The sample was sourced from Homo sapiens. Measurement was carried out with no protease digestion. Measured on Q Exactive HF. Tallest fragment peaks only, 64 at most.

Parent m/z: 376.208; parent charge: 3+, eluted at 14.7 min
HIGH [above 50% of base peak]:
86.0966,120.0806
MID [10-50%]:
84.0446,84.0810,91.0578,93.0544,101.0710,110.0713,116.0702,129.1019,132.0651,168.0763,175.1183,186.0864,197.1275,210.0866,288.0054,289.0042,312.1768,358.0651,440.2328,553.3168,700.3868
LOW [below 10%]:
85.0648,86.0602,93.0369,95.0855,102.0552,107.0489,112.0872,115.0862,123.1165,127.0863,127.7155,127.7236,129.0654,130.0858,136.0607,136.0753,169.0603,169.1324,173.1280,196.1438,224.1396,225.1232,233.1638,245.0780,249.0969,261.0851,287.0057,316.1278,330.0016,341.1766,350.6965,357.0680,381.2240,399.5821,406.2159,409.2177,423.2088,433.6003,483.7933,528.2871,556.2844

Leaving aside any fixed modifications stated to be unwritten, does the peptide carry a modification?
Nope.

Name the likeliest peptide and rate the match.
- QLGQFLQHR, 0.99

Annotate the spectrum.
[(84.0446, "immonium Q-NH3"), (86.0966, "immonium L/I"), (101.0710, "a(1)"), (110.0713, "immonium H"), (112.0872, "immonium R-NH3"), (120.0806, "immonium F"), (175.1183, "y(1)"), (186.0864, "int(GQ)"), (224.1396, "b(2)-H2O"), (225.1232, "b(2)-NH3"), (312.1768, "y(2)"), (350.6965, "y(5)++"), (406.2159, "y(6)-NH3++"), (409.2177, "b(4)-H2O"), (423.2088, "y(3)-NH3"), (440.2328, "y(3)"), (553.3168, "y(4)"), (556.2844, "b(5)-H2O"), (700.3868, "y(5)")]

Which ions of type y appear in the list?
y1, y2, y3, y4 and y5.